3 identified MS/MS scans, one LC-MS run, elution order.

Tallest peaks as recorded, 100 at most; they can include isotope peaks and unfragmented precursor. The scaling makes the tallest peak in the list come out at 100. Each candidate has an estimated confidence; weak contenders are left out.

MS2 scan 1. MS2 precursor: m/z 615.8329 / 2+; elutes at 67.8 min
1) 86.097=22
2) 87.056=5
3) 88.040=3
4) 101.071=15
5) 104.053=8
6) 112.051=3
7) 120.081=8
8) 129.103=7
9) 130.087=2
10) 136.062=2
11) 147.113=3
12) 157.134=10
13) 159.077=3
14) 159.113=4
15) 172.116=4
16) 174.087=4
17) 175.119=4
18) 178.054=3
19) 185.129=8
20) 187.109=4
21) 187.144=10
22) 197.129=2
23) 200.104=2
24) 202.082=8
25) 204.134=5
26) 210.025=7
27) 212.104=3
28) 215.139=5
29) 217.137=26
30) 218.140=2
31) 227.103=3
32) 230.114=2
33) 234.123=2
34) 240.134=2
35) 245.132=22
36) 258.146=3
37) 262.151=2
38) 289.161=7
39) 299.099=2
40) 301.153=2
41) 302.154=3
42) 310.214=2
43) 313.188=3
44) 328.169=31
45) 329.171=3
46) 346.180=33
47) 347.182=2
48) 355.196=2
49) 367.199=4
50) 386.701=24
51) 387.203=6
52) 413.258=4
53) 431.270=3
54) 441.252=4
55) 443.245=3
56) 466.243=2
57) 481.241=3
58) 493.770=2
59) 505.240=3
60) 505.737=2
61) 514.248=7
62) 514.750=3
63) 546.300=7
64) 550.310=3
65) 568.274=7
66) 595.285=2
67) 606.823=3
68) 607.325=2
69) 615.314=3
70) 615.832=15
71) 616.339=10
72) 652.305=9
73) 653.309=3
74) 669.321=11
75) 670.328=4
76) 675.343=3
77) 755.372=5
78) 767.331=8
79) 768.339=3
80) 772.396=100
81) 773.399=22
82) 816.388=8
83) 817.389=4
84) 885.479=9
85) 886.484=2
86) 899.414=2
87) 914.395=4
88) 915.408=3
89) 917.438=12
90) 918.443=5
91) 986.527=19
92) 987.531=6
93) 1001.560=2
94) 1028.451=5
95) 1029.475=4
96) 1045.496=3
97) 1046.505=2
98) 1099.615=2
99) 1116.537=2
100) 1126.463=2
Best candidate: MLTIPEKENR
P(correct): 0.90
Molecular formula: C52H91N15O17S
Error: +6.0 ppm
Cleavages seen: 8 of 9
Observed mass: 1229.651 Da
Order not fixed by the main ion series: K7-E8
Annotated peaks: 86.097 (imm(L/I)); 87.056 (imm(N)); 104.053 (imm(M)); 175.119 (y1); 187.144 (int(LT-CO)); 197.129 (int(LT-H2O)); 215.139 (int(LT)); 217.137 (a2); 218.140 (a2 13C); 227.103 (int(PE)); 240.134 (int(EK-H2O)); 245.132 (b2); 258.146 (int(EK)); 289.161 (y2); 328.169 (b3-H2O); 329.171 (b3-H2O 13C); 346.180 (b3); 347.182 (b3 13C); 355.196 (int(PEK)); 386.701 (y6²⁺); 387.203 (y6²⁺ 13C); 441.252 (b4-H2O); 443.245 (y7²⁺); 493.770 (y8²⁺); 546.300 (y4); 550.310 (y9²⁺); 606.823 (prec-H2O²⁺); 607.325 (prec-H2O²⁺ 13C); 615.832 (prec²⁺); 675.343 (y5); 755.372 (y6-NH3); 772.396 (y6); 773.399 (y6 13C); 885.479 (y7); 886.484 (y7 13C); 986.527 (y8); 987.531 (y8 13C); 1099.615 (y9)
Probable second peptide in the scan: LAQTFTSNYGK/2 at m/z 615.31, with 147.113 (y1); 185.129 (b2); 204.134 (y2); 313.188 (b3); 367.199 (y3); 481.241 (y4); 568.274 (y5); 669.321 (y6); 816.388 (y7); 917.438 (y8); 1045.496 (y9); 1116.537 (y10)

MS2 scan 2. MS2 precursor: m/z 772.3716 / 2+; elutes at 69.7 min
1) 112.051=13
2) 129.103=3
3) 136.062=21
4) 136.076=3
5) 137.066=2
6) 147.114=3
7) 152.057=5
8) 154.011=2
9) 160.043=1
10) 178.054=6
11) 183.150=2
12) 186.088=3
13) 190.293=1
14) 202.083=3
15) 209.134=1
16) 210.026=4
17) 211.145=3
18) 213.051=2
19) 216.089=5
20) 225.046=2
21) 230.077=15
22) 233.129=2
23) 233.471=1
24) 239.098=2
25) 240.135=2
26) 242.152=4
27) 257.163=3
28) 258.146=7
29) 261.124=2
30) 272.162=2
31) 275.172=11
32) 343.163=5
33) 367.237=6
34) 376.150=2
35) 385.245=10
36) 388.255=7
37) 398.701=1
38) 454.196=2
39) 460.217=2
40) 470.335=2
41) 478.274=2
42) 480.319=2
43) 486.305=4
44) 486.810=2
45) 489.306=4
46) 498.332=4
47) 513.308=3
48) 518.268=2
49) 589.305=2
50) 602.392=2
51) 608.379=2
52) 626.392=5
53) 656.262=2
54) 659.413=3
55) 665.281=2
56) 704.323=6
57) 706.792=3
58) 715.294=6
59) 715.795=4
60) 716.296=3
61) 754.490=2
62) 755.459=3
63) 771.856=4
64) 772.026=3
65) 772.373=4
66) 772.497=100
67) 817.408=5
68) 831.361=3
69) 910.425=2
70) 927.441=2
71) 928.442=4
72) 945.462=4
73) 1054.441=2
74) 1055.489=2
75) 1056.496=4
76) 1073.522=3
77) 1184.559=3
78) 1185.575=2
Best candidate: DNLQQQLDANEQK
P(correct): 0.99
Molecular formula: C62H102N20O26
Error: +0.8 ppm
Cleavages seen: 10 of 12
Observed mass: 1542.729 Da
Order not fixed by the main ion series: D1-N2, N10-E11
Annotated peaks: 129.103 (y1-H2O); 147.114 (y1); 202.083 (a2); 213.051 (b2-NH3); 230.077 (b2); 257.163 (y2-H2O); 258.146 (y2-NH3); 275.172 (y2); 343.163 (b3); 454.196 (b4-NH3); 518.268 (y4); 589.305 (y5); 704.323 (y6); 772.373 (prec²⁺); 817.408 (y7); 927.441 (y8-H2O); 928.442 (y8-NH3); 945.462 (y8); 1056.496 (y9-NH3); 1073.522 (y9); 1184.559 (y10-NH3)

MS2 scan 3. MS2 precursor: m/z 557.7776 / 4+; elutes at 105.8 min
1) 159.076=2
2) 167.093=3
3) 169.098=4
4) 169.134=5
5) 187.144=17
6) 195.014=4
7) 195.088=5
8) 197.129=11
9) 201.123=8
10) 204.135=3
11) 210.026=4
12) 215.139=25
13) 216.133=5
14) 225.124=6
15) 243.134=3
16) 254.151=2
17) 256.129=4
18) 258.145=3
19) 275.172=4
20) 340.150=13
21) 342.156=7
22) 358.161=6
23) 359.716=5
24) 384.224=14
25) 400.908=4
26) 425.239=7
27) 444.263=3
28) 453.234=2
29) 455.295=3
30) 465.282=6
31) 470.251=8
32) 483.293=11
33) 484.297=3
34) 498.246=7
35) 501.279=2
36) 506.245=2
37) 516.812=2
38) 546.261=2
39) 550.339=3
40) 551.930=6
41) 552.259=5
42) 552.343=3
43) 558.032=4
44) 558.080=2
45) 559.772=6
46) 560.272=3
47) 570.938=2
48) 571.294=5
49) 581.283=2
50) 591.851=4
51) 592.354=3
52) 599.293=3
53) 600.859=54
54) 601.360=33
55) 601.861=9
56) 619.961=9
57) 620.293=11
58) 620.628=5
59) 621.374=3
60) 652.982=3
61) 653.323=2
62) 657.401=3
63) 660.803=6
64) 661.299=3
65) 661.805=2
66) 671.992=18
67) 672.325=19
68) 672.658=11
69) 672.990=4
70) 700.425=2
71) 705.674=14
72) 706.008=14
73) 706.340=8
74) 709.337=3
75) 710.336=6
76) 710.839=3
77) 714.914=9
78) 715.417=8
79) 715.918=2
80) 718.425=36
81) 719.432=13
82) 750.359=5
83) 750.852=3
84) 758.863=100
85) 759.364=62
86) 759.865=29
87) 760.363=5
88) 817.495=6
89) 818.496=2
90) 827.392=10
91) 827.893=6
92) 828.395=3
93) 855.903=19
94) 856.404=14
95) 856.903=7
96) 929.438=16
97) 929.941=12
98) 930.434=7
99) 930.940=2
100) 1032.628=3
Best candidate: LTGVFGHPVSDRENSMTAGPR
P(correct): 0.99
Molecular formula: C94H150N30O31S
Error: +0.4 ppm
Cleavages seen: 11 of 20
Observed mass: 2227.081 Da
Order not fixed by the main ion series: G3-V4, S10-D11, R12-M16, T17-G19, P20-R21
Annotated peaks: 159.076 (int(TG)); 167.093 (int(GH-CO)); 187.144 (a2); 195.088 (int(GH)); 197.129 (b2-H2O); 215.139 (b2); 254.151 (b3-H2O); 258.145 (int(TGV)); 342.156 (int(FGH)); 501.279 (y5); 506.245 (y14³⁺); 551.930 (y15³⁺); 552.259 (y15³⁺ 13C); 559.772 (y10²⁺); 560.272 (y10²⁺ 13C); 570.938 (y16³⁺); 619.961 (y17³⁺); 620.293 (y17³⁺ 13C); 620.628 (y17³⁺ 13C2); 652.982 (b19³⁺); 660.803 (y12²⁺); 661.299 (y12²⁺ 13C); 661.805 (y12²⁺ 13C2); 671.992 (y19³⁺); 672.325 (y19³⁺ 13C); 672.658 (y19³⁺ 13C2); 672.990 (y19³⁺ 13C3); 705.674 (y20³⁺); 706.008 (y20³⁺ 13C); 706.340 (y20³⁺ 13C2); 710.336 (y13²⁺); 710.839 (y13²⁺ 13C); 758.863 (y14²⁺); 759.364 (y14²⁺ 13C); 759.865 (y14²⁺ 13C2); 760.363 (y14²⁺ 13C3); 827.392 (y15²⁺); 827.893 (y15²⁺ 13C); 828.395 (y15²⁺ 13C2); 855.903 (y16²⁺); 856.404 (y16²⁺ 13C); 856.903 (y16²⁺ 13C2); 929.438 (y17²⁺); 929.941 (y17²⁺ 13C); 930.434 (y17²⁺ 13C2); 930.940 (y17²⁺ 13C3)

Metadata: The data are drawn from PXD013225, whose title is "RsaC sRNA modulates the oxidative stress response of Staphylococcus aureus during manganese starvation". Derived from Staphylococcus aureus. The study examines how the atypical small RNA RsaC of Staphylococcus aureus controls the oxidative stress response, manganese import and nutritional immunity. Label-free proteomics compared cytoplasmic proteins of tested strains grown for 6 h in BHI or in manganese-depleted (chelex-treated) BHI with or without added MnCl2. Recorded for this sample: material: cytoplasmic proteins; method: label-free nanoLC-MS/MS. Protease for the digest: trypsin.